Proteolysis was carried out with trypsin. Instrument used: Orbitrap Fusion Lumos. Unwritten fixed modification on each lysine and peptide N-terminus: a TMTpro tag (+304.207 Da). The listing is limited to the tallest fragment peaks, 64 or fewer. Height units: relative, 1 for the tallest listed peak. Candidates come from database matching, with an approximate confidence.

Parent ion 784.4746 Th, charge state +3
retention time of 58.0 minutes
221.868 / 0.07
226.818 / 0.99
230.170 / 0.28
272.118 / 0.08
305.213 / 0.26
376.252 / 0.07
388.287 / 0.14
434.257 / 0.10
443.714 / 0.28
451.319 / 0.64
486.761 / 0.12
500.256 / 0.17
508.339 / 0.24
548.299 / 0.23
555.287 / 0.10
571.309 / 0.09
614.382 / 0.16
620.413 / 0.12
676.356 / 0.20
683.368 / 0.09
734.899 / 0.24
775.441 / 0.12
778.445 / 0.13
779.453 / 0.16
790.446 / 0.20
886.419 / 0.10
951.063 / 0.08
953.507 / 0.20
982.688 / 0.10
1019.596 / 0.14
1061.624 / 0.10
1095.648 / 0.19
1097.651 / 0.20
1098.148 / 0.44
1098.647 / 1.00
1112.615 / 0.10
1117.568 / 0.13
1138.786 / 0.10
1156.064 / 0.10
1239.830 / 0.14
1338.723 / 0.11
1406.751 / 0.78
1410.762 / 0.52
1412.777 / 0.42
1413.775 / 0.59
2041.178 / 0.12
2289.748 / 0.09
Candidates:
- EHEGEIITGVVKK (99%)
Formula: C87[13C]21H182N20[15N]6O30
Calculated monoisotopic mass: 2350.4042 Da
Mass error: -0.9 ppm
Backbone bonds with an ion: 9 of 12
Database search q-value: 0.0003
Identified fragments: 305.213 intact tag; 434.257 b1; 443.714 b5²⁺; 451.319 y1; 500.256 b6²⁺; 571.309 b2; 620.413 y6²⁺; 676.356 b10-H2O²⁺; 734.899 b11²⁺; 886.419 b5; 951.063 b12²⁺; 982.688 y3; 1138.786 y5; 1239.830 y6